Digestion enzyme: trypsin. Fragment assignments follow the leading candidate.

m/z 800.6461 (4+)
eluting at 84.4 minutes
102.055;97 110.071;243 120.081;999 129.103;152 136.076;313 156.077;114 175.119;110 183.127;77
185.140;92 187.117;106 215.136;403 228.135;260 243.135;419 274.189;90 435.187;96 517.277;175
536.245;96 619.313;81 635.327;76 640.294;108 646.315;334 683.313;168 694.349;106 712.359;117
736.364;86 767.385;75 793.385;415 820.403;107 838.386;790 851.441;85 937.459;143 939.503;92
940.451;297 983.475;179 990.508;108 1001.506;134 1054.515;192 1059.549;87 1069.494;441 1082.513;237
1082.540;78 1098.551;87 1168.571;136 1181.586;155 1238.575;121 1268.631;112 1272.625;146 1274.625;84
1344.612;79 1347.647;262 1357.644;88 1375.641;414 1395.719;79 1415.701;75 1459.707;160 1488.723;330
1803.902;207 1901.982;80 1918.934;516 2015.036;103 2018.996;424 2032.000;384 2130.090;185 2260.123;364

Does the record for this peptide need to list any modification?
The answer is no.

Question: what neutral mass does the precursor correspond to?
3198.555 Da, the result of (m/z minus 1.00728) times 4.

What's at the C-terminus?
Arginine, symbol R.

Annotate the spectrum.
175.119 = y1 +R; 274.189 = y2 +V; 517.277 = y4 +NE; 646.315 = y5 +E; 793.385 = y6 +F; 940.451 = y7 +F; 1069.494 = y8 +E; 1168.571 = y9 +V; 1803.902 = y15; 2018.996 = y17 +SQ; 1059.549 = y18^2+ +V; 712.359 = b7; 1082.513 = b11; 1181.586 = b12 +V; 1268.631 = b13 +S; 1918.934 = b19; 2032.000 = b20 +L; 2260.123 = b22 +VE; 1001.506 = y17-NH3^2+; 694.349 = b7-H2O; 1054.515 = a11; 228.135 = internal-NL; 102.055 = imm(E); 110.071 = imm(H); 120.081 = imm(F)

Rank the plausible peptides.
DKVGPNTPSDAVSQSIAHNLVEFFENEVR, 0.99

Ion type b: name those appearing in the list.
b7, b11, b12, b13, b19, b20 and b22.

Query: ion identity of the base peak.
It is imm(F) at m/z 120.081: the immonium ion of phenylalanine.